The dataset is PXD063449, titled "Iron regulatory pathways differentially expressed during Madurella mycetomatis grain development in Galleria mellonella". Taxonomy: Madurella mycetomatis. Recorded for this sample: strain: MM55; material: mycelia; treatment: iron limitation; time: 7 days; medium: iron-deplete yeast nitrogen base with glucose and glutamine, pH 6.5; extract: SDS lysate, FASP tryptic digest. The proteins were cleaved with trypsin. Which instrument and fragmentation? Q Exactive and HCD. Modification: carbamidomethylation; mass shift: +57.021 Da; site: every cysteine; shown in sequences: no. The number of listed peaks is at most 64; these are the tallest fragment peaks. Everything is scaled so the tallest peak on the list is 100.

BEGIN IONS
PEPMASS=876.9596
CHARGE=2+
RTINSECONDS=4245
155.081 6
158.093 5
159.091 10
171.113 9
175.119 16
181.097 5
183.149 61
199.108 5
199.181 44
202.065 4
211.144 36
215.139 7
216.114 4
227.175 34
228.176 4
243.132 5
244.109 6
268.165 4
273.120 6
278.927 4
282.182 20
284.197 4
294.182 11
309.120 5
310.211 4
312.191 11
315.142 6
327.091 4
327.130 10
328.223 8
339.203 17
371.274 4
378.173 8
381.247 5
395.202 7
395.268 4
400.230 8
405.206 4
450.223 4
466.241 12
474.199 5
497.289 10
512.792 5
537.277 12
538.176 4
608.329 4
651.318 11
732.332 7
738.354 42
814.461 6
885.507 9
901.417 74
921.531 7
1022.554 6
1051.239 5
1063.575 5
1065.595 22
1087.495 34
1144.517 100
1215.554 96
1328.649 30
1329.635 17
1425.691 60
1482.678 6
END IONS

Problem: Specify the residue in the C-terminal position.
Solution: Residue: arginine (R).

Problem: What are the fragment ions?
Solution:
| m/z | ion |
|---|---|
| 158.093 | y1-NH3 |
| 159.091 | W immonium |
| 171.113 | int. TP-CO |
| 175.119 | y1 |
| 181.097 | int. TP-H2O |
| 183.149 | int. PL-CO |
| 199.108 | int. TP |
| 199.181 | a2 |
| 211.144 | int. PL |
| 215.139 | int. LT |
| 216.114 | int. GW-CO |
| 227.175 | b2 |
| 244.109 | int. GW |
| 273.120 | int. SNA |
| 282.182 | int. PLA |
| 294.182 | int. LTP-H2O |
| 310.211 | b3-H2O |
| 312.191 | int. LTP |
| 315.142 | int. AGW |
| 328.223 | b3 |
| 339.203 | int. PLAG |
| 378.173 | y3-NH3 |
| 395.202 | y3 |
| 466.241 | y4 |
| 537.277 | y5 |
| 651.318 | y6 |
| 738.354 | y7 |
| 901.417 | y8 |
| 1087.495 | y9 |
| 1144.517 | y10 |
| 1215.554 | y11 |
| 1328.649 | y12 |
| 1425.691 | y13 |

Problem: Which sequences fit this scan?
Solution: LLTPLAGWYSNAAGYR 99%

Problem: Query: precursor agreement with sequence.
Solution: Expected m/z 876.9570; deviation +2.9 ppm.

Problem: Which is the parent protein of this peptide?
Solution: Cytochrome b-c1 complex subunit 7 (MMYC01_201122, A0A175WE92), residues 20 to 35.

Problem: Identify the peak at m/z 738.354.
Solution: The annotation at m/z 738.354 is y7, which stands for the last 7 residues (SNAAGYR), charge 1+.